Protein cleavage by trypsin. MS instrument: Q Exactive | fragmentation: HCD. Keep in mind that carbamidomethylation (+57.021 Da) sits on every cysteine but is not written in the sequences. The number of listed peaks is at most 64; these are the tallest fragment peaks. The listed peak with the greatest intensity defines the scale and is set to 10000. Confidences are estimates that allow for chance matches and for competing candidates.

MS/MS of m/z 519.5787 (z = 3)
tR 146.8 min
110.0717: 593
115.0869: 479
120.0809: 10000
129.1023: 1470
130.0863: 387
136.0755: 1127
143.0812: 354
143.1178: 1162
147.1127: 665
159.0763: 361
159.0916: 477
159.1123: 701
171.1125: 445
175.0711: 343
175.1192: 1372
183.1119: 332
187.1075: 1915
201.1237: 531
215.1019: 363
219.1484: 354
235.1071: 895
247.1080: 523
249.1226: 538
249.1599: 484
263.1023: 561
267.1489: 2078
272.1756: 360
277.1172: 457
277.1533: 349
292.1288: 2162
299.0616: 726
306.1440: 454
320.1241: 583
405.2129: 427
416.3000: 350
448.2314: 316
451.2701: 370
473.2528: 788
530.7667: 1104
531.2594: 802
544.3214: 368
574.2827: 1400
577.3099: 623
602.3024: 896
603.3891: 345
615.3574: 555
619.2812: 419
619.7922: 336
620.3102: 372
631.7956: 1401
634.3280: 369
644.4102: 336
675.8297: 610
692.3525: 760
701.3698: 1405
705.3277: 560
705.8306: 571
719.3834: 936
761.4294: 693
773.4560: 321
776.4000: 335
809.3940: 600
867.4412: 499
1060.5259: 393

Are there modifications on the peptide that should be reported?
Yes; deamidation on N5.

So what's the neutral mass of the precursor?
Take the m/z, subtract 1.00728, multiply what remains by 3, and you get 1555.714 Da.

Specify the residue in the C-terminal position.
Lysine, K.

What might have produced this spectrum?
* FFDSN[+0.9840]GDELDRLK 99%

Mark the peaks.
[(120.0809, "imm(F)"), (129.1023, "y1-H2O"), (130.0863, "y1-NH3"), (147.1127, "y1"), (267.1489, "a2"), (416.3000, "y3"), (473.2528, "y8++"), (530.7667, "y9++"), (574.2827, "y10++"), (631.7956, "y11++"), (644.4102, "y5"), (705.3277, "y12++"), (705.8306, "y12++ isotope"), (773.4560, "y6"), (1060.5259, "y9")]

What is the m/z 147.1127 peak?
Ion y1 is the peak at m/z 147.1127: the last residue (K), charge 1+.

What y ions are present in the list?
y1, y3, y5, y6, y8, y9, y10, y11 and y12.

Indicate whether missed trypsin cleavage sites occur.
The number of missed sites is 1: after R11.

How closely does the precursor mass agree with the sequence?
Calculation gives m/z 519.5791, hence an error of -0.8 ppm.